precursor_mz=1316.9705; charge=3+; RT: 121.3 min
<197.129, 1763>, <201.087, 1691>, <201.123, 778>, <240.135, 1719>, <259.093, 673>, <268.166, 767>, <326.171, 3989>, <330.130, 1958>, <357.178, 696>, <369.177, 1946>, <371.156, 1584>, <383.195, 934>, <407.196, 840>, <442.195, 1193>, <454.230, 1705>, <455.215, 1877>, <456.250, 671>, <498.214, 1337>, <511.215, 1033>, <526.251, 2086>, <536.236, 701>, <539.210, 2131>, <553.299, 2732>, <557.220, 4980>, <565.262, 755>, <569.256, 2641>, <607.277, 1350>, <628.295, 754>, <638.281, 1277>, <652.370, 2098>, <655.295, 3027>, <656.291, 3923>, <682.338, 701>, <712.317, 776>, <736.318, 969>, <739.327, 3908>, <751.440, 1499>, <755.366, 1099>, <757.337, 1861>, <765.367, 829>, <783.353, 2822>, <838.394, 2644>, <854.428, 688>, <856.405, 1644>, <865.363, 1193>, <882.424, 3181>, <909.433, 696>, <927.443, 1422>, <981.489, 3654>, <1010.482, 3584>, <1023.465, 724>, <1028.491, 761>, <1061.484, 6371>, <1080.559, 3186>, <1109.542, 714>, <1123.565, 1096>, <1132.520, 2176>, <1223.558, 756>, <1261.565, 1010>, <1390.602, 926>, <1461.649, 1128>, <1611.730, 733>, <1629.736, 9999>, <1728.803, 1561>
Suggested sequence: AEEPVEGAVVVPGTDADVTVATLVPAAEEAPVEEAEMEK
Match probability: 0.99
Modified residues: none | Molecular formula: C170H274N40O65S | Monoisotopic mass: 3947.9085 Da | Precursor error: -4.8 ppm | Cleavages seen: 21 of 38 | Taxon: Felis catus | Neutral mass: 3947.890 Da
Peak labels:
y3	407.196
y4	536.236
y5	607.277
y6	736.318
y7	865.363
y9	1061.484
y10	1132.520
y11	1261.565
y12	1390.602
y13	1461.649
y15	1629.736
y16	1728.803
b2	201.087
b3	330.130
b5	526.251
b6	655.295
b7	712.317
b8	783.353
b9	882.424
b10	981.489
b11	1080.559
y15-H2O	1611.730
a9	854.428
internal PV	197.129
internal VT	201.123
internal PAA	240.135
internal EE	259.093
internal VPA	268.166
internal EPV	326.171
internal VEGA	357.178
internal PAAE	369.177
internal PGTD	371.156
internal PVEG	383.195
internal PGTDA	442.195
internal PVEGA	454.230
internal EEPV	455.215
internal PVEGAV	553.299
internal PGTDAD	557.220
internal PAAEEA	569.256

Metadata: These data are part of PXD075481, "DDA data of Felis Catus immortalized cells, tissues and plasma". Material from Felis catus was analysed. Sample conditions: material: brain tissue; health: healthy. Proteins were subjected to digestion with trypsin. Note that the data were acquired on Q Exactive HF with HCD fragmentation.